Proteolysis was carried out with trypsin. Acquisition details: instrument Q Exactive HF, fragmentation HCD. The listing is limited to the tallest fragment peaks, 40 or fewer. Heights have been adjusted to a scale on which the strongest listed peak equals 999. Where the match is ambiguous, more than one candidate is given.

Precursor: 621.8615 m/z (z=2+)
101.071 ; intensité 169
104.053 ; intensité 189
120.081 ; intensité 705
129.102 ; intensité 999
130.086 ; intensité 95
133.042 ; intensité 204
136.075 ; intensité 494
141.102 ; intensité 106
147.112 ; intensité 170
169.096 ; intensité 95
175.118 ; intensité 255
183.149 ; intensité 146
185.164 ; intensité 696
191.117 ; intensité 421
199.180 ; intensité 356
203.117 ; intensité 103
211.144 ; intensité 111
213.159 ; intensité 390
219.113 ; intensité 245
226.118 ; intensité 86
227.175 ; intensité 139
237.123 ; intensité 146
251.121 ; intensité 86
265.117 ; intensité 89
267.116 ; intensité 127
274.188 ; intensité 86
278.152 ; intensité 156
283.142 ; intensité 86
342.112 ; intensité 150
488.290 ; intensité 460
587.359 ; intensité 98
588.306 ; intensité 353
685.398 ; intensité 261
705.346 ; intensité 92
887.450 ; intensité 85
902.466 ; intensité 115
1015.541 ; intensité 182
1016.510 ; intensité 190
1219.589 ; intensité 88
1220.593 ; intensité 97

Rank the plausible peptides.
KVLAEDVPLMK
ID confidence: 0.99
Alternatives: none in contention

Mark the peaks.
147.11 (y1), 278.15 (y2), 488.29 (y4), 587.36 (y5), 902.47 (y8), 1015.54 (y9), 129.10 (y1-18), 130.09 (y1-17), 211.14 (b2-17), 104.05 (immonium M)